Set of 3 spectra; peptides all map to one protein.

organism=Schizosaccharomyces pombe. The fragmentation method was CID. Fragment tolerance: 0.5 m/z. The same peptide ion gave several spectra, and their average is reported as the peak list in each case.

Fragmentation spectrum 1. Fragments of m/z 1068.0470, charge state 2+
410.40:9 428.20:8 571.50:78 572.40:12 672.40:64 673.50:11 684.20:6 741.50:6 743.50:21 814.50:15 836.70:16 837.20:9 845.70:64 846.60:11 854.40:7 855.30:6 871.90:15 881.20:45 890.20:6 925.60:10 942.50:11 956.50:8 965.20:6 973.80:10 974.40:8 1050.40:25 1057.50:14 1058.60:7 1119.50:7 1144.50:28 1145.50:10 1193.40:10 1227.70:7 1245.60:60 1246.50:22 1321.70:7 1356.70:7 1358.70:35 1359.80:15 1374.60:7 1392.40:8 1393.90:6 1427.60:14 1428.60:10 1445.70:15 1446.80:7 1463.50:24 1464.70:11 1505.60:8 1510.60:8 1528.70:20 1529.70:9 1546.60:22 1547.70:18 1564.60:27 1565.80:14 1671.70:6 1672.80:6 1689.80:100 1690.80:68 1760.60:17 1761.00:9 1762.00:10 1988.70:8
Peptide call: STSVAPSFITSDQAATPDVLK, very high
Interpreted peaks: 428.20 -> b5-H2O+, 571.50 -> y5+, 572.40 -> y5+ iso1, 672.40 -> y6+, 673.50 -> y6+ iso1, 743.50 -> y7+, 814.50 -> y8+, 845.70 -> y16++, 871.90 -> y17-H2O++, 881.20 -> y17++, 890.20 -> b9+, 925.60 -> y9-NH3+, 942.50 -> y9+, 965.20 -> y19-H2O++, 1057.50 -> y10+, 1058.60 -> y10+ iso1, 1144.50 -> y11+, 1145.50 -> y11+ iso1, 1193.40 -> b12+, 1227.70 -> y12-H2O+, 1245.60 -> y12+, 1246.50 -> y12+ iso1, 1321.70 -> b13+, 1358.70 -> y13+, 1359.80 -> y13+ iso1, 1374.60 -> b14-H2O+, 1392.40 -> b14+, 1445.70 -> b15-H2O+, 1446.80 -> b15-H2O+ iso1, 1463.50 -> b15+, 1464.70 -> b15+ iso1, 1505.60 -> y14+, 1546.60 -> b16-H2O+, 1564.60 -> b16+, 1671.70 -> y16-H2O+, 1689.80 -> y16+, 1690.80 -> y16+ iso1, 1760.60 -> y17+

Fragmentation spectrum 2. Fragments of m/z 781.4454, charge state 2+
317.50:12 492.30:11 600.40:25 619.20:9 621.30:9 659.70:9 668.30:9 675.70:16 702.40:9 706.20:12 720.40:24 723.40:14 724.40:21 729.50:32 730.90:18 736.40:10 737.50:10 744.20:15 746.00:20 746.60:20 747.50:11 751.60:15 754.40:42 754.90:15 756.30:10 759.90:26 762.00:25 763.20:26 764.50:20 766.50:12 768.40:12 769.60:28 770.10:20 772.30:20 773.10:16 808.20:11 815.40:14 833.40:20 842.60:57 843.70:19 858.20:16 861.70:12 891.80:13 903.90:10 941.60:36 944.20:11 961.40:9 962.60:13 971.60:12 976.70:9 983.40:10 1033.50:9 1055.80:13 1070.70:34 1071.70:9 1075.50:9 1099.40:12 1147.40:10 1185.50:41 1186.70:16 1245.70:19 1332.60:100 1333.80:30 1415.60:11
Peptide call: TKFDEVLEALVGLK, very high
Interpreted peaks: 492.30 -> b4+, 600.40 -> y6+, 621.30 -> b5+, 702.40 -> b6-H2O+, 720.40 -> b6+, 729.50 -> y7+, 730.90 -> y13++, 815.40 -> b7-H2O+, 833.40 -> b7+, 842.60 -> y8+, 843.70 -> y8+ iso1, 941.60 -> y9+, 962.60 -> b8+, 1033.50 -> b9+, 1070.70 -> y10+, 1071.70 -> y10+ iso1, 1185.50 -> y11+, 1186.70 -> y11+ iso1, 1245.70 -> b11+, 1332.60 -> y12+

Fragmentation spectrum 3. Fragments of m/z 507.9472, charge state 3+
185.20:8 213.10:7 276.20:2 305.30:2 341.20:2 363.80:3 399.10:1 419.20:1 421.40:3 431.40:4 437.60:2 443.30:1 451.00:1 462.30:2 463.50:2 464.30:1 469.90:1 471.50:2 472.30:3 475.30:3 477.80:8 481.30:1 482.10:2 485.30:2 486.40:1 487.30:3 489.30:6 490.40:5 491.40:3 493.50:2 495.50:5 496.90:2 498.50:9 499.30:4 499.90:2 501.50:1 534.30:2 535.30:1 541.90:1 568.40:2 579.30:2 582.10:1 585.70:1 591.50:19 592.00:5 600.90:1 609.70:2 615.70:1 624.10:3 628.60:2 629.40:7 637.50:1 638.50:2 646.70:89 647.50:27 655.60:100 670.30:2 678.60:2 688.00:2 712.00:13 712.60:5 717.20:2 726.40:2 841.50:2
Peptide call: VIQNILDALHEEK, very high
Interpreted peaks: 185.20 -> a2+, 213.10 -> b2+, 363.80 -> y6++, 421.40 -> y7++, 477.80 -> y8++, 534.30 -> y9++, 568.40 -> b5+, 591.50 -> y10++, 624.10 -> b11++, 646.70 -> y11-H2O++ or y11-NH3++, 655.60 -> y11++, 712.00 -> y12++

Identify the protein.
Chromatin structure-remodeling complex subunit rsc4 (rsc4, Q09948).

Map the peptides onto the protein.
TKFDEVLEALVGLK (13-26), VIQNILDALHEEK (147-159), STSVAPSFITSDQAATPDVLK (285-305).

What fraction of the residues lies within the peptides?
48 of its 542 residues (9%).